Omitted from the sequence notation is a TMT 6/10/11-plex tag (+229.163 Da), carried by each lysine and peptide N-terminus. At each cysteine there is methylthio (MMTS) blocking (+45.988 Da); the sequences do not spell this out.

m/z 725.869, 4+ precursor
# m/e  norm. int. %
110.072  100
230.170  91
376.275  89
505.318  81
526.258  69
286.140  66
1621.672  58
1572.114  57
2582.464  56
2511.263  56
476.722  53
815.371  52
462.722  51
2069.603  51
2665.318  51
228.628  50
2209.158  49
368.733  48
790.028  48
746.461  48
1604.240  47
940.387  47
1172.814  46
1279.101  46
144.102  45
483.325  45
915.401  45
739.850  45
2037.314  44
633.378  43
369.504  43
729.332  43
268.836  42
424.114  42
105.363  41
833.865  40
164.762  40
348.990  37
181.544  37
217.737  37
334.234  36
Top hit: HIDCAHVYQNENEVGVALQEK
Confidence: probable, 90%
Close rivals: n/a
Elemental formula: C119[13C]8H200N32[15N]2O39S2 | Share of listed intensity explained: 33% | Backbone bonds with an ion: 7 of 20 | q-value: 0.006 | Measured neutral mass: 2899.447 Da
Assignments: 110.072 is imm. H, 230.170 is intact tag, 376.275 is y1, 505.318 is y2, 526.258 is b7++, 286.140 is internal-EVG, 476.722 is b6++, 815.371 is b5, 746.461 is y4, 633.378 is y3

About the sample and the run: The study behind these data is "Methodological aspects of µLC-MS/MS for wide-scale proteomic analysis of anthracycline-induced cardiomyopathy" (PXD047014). The sample was obtained from Oryctolagus cuniculus. Sample details: strain: New Zealand White; material: left ventricular myocardium; tmt channels: daunorubicin-treated and saline control, 3 animals each. Digestion: trypsin. Spectra were recorded on Q Exactive using HCD fragmentation.